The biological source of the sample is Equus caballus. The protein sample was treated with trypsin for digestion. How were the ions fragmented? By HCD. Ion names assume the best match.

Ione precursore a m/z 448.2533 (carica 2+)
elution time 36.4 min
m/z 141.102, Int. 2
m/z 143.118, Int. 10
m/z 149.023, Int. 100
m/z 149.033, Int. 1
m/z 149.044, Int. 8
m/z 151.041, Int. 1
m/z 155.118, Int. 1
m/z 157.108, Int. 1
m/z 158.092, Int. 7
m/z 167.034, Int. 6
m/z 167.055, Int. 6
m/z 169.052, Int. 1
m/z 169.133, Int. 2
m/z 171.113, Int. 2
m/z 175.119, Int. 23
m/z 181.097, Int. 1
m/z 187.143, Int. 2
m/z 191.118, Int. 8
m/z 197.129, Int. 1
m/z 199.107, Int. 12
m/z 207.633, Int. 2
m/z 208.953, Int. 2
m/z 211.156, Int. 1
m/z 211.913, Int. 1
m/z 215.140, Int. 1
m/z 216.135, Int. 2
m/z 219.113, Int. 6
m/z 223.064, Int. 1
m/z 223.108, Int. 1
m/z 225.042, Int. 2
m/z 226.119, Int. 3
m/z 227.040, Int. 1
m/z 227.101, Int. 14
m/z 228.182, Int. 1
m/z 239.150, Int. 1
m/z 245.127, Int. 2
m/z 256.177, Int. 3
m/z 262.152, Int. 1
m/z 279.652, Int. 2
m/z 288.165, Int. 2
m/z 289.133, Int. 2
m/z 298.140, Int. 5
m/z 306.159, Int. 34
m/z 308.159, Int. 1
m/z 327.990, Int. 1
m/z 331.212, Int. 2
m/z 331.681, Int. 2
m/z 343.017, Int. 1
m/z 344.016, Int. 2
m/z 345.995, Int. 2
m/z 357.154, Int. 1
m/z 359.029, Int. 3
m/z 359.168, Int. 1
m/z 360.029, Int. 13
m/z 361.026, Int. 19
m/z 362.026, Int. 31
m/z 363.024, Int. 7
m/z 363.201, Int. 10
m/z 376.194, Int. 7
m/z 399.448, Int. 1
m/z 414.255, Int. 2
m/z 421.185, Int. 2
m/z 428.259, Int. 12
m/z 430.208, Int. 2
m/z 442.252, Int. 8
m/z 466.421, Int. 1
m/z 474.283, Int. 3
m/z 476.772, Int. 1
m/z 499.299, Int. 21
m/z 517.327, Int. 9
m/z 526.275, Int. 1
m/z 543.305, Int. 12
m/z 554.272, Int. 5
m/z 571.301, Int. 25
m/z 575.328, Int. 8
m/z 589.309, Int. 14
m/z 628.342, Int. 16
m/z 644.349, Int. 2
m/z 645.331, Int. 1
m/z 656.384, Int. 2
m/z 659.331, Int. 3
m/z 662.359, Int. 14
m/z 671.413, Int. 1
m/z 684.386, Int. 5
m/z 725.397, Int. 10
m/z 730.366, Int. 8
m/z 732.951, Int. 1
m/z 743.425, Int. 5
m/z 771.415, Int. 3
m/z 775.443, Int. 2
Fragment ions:
175.119 → y1
331.212 → y3
428.259 → y4
499.299 → y5
628.342 → y6
725.397 → y7
363.201 → y7 2+
171.113 → b2
157.108 → y1-H2O
158.092 → y1-NH3
306.159 → y6-NH3 2+
143.118 → a2
298.140 → PEA internal
Interpretation: AVPEAPVGR
Assignment confidence: almost certain, 99%
Formula: C39H66N12O12
Calculated monoisotopic mass: 894.4923 Da
Mass error: -0.3 ppm
Bonds covered: 6 of 8
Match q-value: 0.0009
From protein: Immunoglobulin superfamily member 8 (IGSF8, A0A3Q2H5U7)
Protein positions: 286-294
Species: Equus caballus
Order not shown by the fragments: A1-V2, V7-G8
Probable co-eluting peptide: RVWELSKANSR (3+), giving b2 256.177, y2 262.152, y3 376.194, b4 571.301, y5 575.328, y6 662.359, b5 684.386, b6 771.415, y7 775.443